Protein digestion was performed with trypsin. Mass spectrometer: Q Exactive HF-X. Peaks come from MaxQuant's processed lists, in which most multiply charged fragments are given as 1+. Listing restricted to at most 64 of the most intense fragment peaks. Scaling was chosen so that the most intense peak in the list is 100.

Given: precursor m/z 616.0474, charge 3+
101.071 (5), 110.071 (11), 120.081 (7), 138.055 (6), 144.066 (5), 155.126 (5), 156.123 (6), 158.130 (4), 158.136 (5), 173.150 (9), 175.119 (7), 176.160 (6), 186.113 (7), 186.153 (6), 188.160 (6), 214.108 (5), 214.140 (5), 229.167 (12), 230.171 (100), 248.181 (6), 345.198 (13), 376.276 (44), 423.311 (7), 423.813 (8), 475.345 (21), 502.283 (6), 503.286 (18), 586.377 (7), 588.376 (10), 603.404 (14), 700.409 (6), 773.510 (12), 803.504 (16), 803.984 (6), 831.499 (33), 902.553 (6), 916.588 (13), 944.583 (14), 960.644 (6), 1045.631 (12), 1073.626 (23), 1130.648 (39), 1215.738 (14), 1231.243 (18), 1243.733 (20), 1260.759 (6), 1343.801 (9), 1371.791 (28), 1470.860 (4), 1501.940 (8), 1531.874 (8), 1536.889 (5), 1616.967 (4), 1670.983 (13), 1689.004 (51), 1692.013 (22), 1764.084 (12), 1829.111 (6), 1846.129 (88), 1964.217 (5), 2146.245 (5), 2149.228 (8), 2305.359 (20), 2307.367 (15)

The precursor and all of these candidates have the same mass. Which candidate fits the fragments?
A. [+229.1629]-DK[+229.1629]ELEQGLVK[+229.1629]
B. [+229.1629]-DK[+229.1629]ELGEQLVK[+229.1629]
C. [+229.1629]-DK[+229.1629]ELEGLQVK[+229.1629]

The answer is C.

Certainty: very high
Explained peaks:
101.071,immonium Q
230.171,tag ion
345.198,b_1
376.276,y_1
475.345,y_2
586.377,y_3-NH3
603.404,y_3
773.510,y_5
803.504,a_3
831.499,b_3
902.553,y_6
916.588,a_4
944.583,b_4
1045.631,a_5
1073.626,b_5
1130.648,b_6
1215.738,a_7
1243.733,b_7
1343.801,a_8
1371.791,b_8
1470.860,b_9
1501.940,y_9
1846.129,parent